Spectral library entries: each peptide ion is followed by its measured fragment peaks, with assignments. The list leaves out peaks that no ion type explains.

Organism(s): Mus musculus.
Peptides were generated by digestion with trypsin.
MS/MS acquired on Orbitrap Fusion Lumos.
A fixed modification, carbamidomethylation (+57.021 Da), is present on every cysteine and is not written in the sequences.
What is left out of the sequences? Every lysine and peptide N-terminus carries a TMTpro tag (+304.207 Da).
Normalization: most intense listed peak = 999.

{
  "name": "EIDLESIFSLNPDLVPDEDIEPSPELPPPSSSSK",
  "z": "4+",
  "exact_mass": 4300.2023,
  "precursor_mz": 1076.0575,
  "mz_values": [120.080, 185.091, 213.086, 227.102, 314.134, 326.170, 340.186, 342.129, 411.187, 434.255, 451.319, 457.156, 524.270, 538.351, 547.339, 570.239, 625.383, 662.366, 699.281, 712.414, 775.450, 799.446, 896.498, 904.492, 973.513, 991.524, 993.551, 1086.597, 1090.603, 1104.607, 1251.675, 1320.696, 1338.706, 1433.779, 1565.830, 1760.887],
  "intensity_values": [37, 56, 112, 116, 37, 101, 88, 64, 75, 76, 72, 221, 36, 50, 50, 66, 48, 230, 102, 63, 174, 53, 282, 225, 361, 262, 629, 225, 999, 149, 140, 105, 57, 71, 84, 36],
  "assignment": ["imm F", "internal PS", "internal PD", "internal EP", "internal EPS", "internal PDL", "internal IEP", "internal PDE", "internal EPSP", "b1", "y1", "internal PDED", "internal PSPEL", "y2", "b2", "internal PDEDI", "y3", "b3", "internal PDEDIE", "y4", "b4", "y5", "y6", "b5", "b6-H2O", "b6", "y7", "b7-H2O", "y8", "b7", "b8", "b9-H2O", "b9", "b10-H2O", "b11", "b13-NH3"]
}
Est. probability: 0.99

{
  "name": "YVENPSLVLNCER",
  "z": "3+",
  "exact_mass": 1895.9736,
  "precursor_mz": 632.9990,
  "mz_values": [136.076, 175.119, 305.214, 440.283, 468.278, 561.209, 567.346, 578.235, 668.394, 691.319, 696.388, 790.387, 810.431, 903.471, 976.501, 990.502, 1087.555],
  "intensity_values": [118, 330, 475, 207, 808, 148, 674, 429, 128, 859, 900, 792, 999, 595, 215, 358, 183],
  "assignment": ["imm Y", "y1", "cleaved tag", "a1", "b1", "y4-NH3", "b2", "y4", "a3", "y5", "b3", "y6", "b4", "y7", "b6-H2O", "y8", "y9"]
}
Est. probability: 0.99

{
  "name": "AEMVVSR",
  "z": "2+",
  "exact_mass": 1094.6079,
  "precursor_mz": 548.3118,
  "mz_values": [158.092, 175.119, 245.124, 262.151, 305.214, 376.251, 505.294, 591.329, 636.335, 735.404],
  "intensity_values": [260, 999, 220, 189, 484, 307, 523, 268, 445, 262],
  "assignment": ["y1-NH3", "y1", "y2-NH3", "y2", "cleaved tag", "b1", "b2", "y5", "b3", "b4"]
}
Est. probability: 0.99

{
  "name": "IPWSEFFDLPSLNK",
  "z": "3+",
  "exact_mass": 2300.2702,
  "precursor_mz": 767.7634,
  "mz_values": [120.080, 228.133, 305.213, 390.302, 410.169, 418.297, 451.319, 565.362, 678.444, 701.429, 748.413, 765.477, 862.529, 917.502, 1326.666],
  "intensity_values": [629, 112, 329, 219, 113, 999, 648, 323, 121, 144, 161, 196, 612, 389, 192],
  "assignment": ["imm F", "internal LN", "cleaved tag", "a1", "internal FFD", "b1", "y1", "y2", "y3", "b3", "y10-H2O++", "y4", "y5", "b5", "b8"]
}
Est. probability: 0.99

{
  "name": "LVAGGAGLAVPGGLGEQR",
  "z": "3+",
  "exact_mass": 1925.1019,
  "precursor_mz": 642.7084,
  "mz_values": [175.118, 305.214, 418.298, 517.365, 645.424, 702.445, 716.367, 773.482, 813.419, 830.504, 983.525],
  "intensity_values": [138, 354, 209, 193, 110, 472, 154, 279, 999, 967, 114],
  "assignment": ["y1", "cleaved tag", "b1", "b2", "b4", "b5", "y7", "b6", "y8", "b7", "y10"]
}
Est. probability: 0.99